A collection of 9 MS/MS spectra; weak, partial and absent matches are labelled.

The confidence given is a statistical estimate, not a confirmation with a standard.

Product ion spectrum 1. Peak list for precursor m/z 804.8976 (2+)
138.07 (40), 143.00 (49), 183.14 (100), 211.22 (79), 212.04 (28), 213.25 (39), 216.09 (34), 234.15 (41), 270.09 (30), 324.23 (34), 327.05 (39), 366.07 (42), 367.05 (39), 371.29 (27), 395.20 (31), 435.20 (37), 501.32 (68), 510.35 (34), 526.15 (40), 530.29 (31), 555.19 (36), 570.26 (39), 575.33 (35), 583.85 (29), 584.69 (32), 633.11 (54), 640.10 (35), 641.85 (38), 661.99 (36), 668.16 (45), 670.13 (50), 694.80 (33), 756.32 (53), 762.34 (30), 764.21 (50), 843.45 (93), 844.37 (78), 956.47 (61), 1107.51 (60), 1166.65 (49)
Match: AASDPLLSSVS(+79.97)PAVSK
Confidence: 0.95
Chemical formula: C66H114N17O27P; Precursor error: -0.1 ppm; Species: Mus musculus; Precursor neutral mass: 1607.781 Da
Peaks accounted for:
138.07 40 ?
143.00 49 b2
183.14 100 ?
211.22 79 ?
212.04 28 ?
213.25 39 ?
216.09 34 ?
234.15 41 y2
270.09 30 ?
324.23 34 ?
327.05 39 b4-H2O
366.07 42 ?
367.05 39 ?
371.29 27 ?
395.20 31 ?
435.20 37 ?
501.32 68 y5
510.35 34 ?
526.15 40 ?
530.29 31 ?
555.19 36 b6
570.26 39 y6-H3PO4
575.33 35 ?
583.85 29 y12-H3PO4++
584.69 32 ?
633.11 54 y12++
640.10 35 ?
641.85 38 ?
661.99 36 ?
668.16 45 y6 or b7
670.13 50 ?
694.80 33 ?
756.32 53 ?
762.34 30 ?
764.21 50 ?
843.45 93 y9-H3PO4
844.37 78 ?
956.47 61 y10-H3PO4
1107.51 60 b12-H3PO4
1166.65 49 y12-H3PO4

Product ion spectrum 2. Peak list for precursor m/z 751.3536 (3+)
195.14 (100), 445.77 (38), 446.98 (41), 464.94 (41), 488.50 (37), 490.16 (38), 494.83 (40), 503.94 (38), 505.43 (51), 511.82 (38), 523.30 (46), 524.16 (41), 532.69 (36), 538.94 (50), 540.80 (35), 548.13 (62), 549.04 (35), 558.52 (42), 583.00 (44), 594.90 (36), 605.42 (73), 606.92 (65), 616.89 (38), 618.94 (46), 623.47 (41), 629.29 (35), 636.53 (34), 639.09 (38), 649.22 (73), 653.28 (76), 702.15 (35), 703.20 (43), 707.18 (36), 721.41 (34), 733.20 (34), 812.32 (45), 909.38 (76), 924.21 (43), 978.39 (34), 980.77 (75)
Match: unknown
Precursor neutral mass: 2251.039 Da

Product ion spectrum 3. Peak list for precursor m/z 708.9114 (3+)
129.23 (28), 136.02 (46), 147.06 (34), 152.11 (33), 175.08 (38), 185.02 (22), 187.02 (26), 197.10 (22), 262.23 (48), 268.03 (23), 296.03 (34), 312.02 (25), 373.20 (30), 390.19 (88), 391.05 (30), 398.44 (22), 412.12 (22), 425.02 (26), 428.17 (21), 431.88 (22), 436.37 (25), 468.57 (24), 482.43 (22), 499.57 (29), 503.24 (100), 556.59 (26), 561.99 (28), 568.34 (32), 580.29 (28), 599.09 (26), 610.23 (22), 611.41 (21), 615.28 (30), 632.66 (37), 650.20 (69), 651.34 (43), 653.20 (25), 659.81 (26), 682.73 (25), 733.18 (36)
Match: VNS(+79.97)SGES(+79.97)GGES(+79.97)DEFLQSR
Confidence: 0.35
Also possible: VNSS(+79.97)GES(+79.97)GGES(+79.97)DEFLQSR [0.35]; VNS(+79.97)S(+79.97)GESGGES(+79.97)DEFLQSR [0.25]
These differ only in where the modification sits.
Species: Mus musculus; Precursor neutral mass: 2123.712 Da
Peaks accounted for (first sequence):
129.23 28 ?
136.02 46 ?
147.06 34 ?
152.11 33 ?
175.08 38 y1
185.02 22 ?
187.02 26 ?
197.10 22 b2-NH3
262.23 48 y2
268.03 23 ?
296.03 34 ?
312.02 25 ?
373.20 30 y3-NH3
390.19 88 y3
391.05 30 y3 13C
398.44 22 ?
412.12 22 ?
425.02 26 ?
428.17 21 ?
431.88 22 ?
436.37 25 ?
468.57 24 b9++
482.43 22 y8-H3PO4++
499.57 29 ?
503.24 100 y4
556.59 26 ?
561.99 28 ?
568.34 32 ?
580.29 28 ?
599.09 26 ?
610.23 22 ?
611.41 21 ?
615.28 30 y10-H2O++
632.66 37 ?
650.20 69 y5
651.34 43 ?
653.20 25 y11++
659.81 26 ?
682.73 25 ?
733.18 36 ?

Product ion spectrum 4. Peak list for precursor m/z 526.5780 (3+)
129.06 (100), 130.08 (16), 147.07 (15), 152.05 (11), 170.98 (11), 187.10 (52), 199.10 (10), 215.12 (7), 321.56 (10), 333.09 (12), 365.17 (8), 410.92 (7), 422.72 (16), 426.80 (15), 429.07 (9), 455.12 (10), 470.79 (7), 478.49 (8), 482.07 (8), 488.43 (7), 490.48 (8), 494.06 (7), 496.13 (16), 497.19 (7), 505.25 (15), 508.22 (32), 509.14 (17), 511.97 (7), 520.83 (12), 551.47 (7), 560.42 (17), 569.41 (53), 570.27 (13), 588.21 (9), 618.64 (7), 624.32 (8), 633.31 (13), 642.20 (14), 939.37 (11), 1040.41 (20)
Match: TLKPT(+79.97)LSDHGDGEK
Confidence: 0.60
Also possible: TLKPTLS(+79.97)DHGDGEK [0.35]
These differ only in where the modification sits.
Species: Mus musculus; Precursor neutral mass: 1576.712 Da
Peaks accounted for (first sequence):
129.06 100 y1-H2O
130.08 16 ?
147.07 15 y1
152.05 11 ?
170.98 11 ?
187.10 52 a2
199.10 10 ?
215.12 7 b2
321.56 10 y6++
333.09 12 y3
365.17 8 ?
410.92 7 ?
422.72 16 y8++
426.80 15 ?
429.07 9 ?
455.12 10 ?
470.79 7 ?
478.49 8 ?
482.07 8 ?
488.43 7 b9-H3PO4++
490.48 8 ?
494.06 7 p-H3PO4+++
496.13 16 ?
497.19 7 ?
505.25 15 y5
508.22 32 ?
509.14 17 ?
511.97 7 ?
520.83 12 ?
551.47 7 ?
560.42 17 ?
569.41 53 y11-H3PO4++ or y10++
570.27 13 ?
588.21 9 ?
618.64 7 y11++
624.32 8 y6-H2O
633.31 13 y12-H3PO4++
642.20 14 y6
939.37 11 y9-H2O
1040.41 20 y10-H3PO4

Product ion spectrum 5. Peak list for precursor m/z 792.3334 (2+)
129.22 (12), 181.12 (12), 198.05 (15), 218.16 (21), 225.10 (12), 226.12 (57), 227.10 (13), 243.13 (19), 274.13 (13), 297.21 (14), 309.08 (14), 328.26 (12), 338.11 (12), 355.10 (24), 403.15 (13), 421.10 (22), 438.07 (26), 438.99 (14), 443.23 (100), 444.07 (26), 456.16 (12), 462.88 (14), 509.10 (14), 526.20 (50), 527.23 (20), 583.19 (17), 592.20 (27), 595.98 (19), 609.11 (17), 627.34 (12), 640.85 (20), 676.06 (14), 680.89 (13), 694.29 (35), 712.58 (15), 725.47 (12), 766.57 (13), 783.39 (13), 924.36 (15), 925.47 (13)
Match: unidentified
Precursor neutral mass: 1582.652 Da

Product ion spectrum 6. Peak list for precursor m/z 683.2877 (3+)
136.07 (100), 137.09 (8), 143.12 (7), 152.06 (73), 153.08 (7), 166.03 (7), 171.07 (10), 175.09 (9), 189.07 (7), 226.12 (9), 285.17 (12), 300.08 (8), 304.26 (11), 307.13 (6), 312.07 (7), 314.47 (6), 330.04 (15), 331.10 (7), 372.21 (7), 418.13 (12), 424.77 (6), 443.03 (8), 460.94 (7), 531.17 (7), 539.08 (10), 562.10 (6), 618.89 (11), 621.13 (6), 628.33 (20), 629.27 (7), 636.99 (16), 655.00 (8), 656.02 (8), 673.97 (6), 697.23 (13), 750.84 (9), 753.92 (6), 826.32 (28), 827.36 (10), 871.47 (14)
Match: STETSDFENIES(+79.97)PLNER
Confidence: 0.98
Chemical formula: C81H127N22O38P; Precursor error: -0.3 ppm; Species: Mus musculus; Precursor neutral mass: 2046.841 Da
Peaks accounted for:
136.07 100 ?
137.09 8 ?
143.12 7 ?
152.06 73 ?
153.08 7 ?
166.03 7 ?
171.07 10 b2-H2O
175.09 9 y1
189.07 7 b2
226.12 9 ?
285.17 12 ?
300.08 8 b3-H2O
304.26 11 y2
307.13 6 ?
312.07 7 ?
314.47 6 ?
330.04 15 ?
331.10 7 ?
372.21 7 ?
418.13 12 y3
424.77 6 ?
443.03 8 ?
460.94 7 ?
531.17 7 y4
539.08 10 ?
562.10 6 ?
618.89 11 ?
621.13 6 b6
628.33 20 y5
629.27 7 y5 13C
636.99 16 ?
655.00 8 ?
656.02 8 ?
673.97 6 ?
697.23 13 y6-H3PO4
750.84 9 ?
753.92 6 ?
826.32 28 y7-H3PO4
827.36 10 y7-H3PO4 13C
871.47 14 ?

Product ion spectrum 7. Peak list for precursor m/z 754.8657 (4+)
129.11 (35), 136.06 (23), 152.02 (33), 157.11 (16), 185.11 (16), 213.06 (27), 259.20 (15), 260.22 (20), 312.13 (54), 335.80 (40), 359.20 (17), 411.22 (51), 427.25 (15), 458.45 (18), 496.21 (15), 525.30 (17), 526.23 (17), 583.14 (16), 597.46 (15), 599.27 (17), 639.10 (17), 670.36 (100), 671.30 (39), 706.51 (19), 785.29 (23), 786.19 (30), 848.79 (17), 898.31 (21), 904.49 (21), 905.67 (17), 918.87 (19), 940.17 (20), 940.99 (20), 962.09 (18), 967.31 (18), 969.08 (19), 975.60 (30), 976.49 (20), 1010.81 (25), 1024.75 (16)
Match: no reliable match
Precursor neutral mass: 3015.434 Da

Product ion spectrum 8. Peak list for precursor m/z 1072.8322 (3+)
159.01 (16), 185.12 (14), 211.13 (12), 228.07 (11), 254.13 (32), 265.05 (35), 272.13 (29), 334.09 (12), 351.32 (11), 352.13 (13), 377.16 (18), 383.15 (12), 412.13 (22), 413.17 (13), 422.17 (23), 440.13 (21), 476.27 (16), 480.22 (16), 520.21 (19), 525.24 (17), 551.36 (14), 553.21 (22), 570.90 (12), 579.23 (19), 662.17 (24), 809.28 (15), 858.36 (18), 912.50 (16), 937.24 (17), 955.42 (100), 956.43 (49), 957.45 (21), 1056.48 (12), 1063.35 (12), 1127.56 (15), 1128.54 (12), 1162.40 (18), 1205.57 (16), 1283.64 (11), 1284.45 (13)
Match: no peptide assigned
Precursor neutral mass: 3215.475 Da

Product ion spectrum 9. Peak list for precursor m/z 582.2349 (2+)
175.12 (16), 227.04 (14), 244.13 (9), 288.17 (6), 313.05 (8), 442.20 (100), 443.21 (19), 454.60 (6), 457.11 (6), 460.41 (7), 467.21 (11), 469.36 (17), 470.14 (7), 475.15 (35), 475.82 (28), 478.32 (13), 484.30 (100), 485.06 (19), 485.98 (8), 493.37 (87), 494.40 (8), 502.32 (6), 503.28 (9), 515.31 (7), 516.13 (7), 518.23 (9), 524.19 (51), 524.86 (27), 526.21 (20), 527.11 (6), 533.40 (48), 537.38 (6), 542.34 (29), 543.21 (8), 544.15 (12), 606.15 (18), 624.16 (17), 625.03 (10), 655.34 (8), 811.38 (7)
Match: SRS(+79.97)GSS(+79.97)PGLR
Confidence: 0.70
Also possible: SRSGS(+79.97)S(+79.97)PGLR [0.15]
These differ only in where the modification sits.
Species: Mus musculus; Precursor neutral mass: 1162.455 Da
Peaks accounted for (first sequence):
175.12 16 y1
227.04 14 b2-NH3
244.13 9 b2
288.17 6 y2
313.05 8 b3-H3PO4
442.20 100 y4
443.21 19 y4 13C
454.60 6 ?
457.11 6 b5-H3PO4
460.41 7 ?
467.21 11 ?
469.36 17 ?
470.14 7 ?
475.15 35 ?
475.82 28 ?
478.32 13 ?
484.30 100 ?
485.06 19 ?
485.98 8 ?
493.37 87 ?
494.40 8 ?
502.32 6 ?
503.28 9 ?
515.31 7 ?
516.13 7 ?
518.23 9 ?
524.19 51 ?
524.86 27 ?
526.21 20 ?
527.11 6 ?
533.40 48 p-H3PO4++
537.38 6 ?
542.34 29 ?
543.21 8 ?
544.15 12 ?
606.15 18 ?
624.16 17 b6-H3PO4
625.03 10 ?
655.34 8 y7-H3PO4
811.38 7 ?

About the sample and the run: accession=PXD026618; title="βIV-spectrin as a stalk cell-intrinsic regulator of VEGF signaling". Sampled organism(s): Mus musculus. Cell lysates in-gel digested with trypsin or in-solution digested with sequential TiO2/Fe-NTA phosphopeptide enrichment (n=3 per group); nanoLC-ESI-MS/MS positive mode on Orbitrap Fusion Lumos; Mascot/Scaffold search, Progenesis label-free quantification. The spectra were recorded on Orbitrap Fusion Lumos. Expect fragment mass errors of up to 0.5 m/z.